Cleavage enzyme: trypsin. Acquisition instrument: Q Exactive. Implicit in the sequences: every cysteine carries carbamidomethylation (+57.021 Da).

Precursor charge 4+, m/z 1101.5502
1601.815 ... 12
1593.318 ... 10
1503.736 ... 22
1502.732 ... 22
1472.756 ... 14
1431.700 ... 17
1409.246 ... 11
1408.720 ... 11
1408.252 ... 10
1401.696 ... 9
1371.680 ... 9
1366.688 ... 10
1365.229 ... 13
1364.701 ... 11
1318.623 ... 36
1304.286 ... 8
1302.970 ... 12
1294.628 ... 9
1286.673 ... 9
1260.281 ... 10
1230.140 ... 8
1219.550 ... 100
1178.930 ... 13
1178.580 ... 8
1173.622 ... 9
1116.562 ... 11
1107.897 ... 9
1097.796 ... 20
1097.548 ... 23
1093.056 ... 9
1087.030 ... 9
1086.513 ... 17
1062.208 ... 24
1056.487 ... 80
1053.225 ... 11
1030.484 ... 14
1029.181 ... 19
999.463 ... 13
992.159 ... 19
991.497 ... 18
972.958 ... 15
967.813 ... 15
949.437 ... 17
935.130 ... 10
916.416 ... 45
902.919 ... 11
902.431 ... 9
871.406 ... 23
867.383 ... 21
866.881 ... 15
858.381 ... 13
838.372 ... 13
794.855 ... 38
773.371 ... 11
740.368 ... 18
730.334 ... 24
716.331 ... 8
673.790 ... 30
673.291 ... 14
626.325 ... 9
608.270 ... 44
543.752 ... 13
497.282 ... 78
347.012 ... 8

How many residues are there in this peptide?
The peptide is 40 residues long.

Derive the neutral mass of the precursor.
Neutral mass: 4402.172 Da; formula: (m/z − 1.00728) × 4.

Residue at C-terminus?
Arginine, symbol R.

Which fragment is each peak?
y5: 497.282
y6 +E: 626.325
y7 +N: 740.368
y8 +M: 871.406
y9 +Q: 999.463
y10 +G: 1056.487
y11 +Y: 1219.550
y12 +V: 1318.623
y13 +L: 1431.700
y14 +A: 1502.732
y15 +V: 1601.815
y21++: 1116.562
y23++ +NL: 1230.140
y24++ +I: 1286.673
y27++ +SGV: 1408.252
y28++ +E: 1472.756
b6: 673.291
b8 +LY: 949.437
b9++ +H: 543.752
b10++ +E: 608.270
b11++ +M: 673.790
b12++ +I: 730.334
b13++ +E: 794.855
b14++ +S: 838.372
b15++ +G: 866.881
b16++ +V: 916.416
b17++ +I: 972.958
b25++: 1401.696
b26+++ +V: 967.813
b27+++ +A: 991.497
b28+++ +L: 1029.181
b29+++ +V: 1062.208
b35+++: 1302.970
b15-NH3++: 858.381
b15++ isotope: 867.383
y14 isotope: 1503.736

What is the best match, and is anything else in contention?
TREGNDLYHEMIESGVINLKDATSKVALVYGQMNEPPGAR
Confidence in the match: 0.99
Not ruled out: -

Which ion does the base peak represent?
For m/z 1219.550, the assignment is y11: the last 11 residues (YGQMNEPPGAR), charge 1+.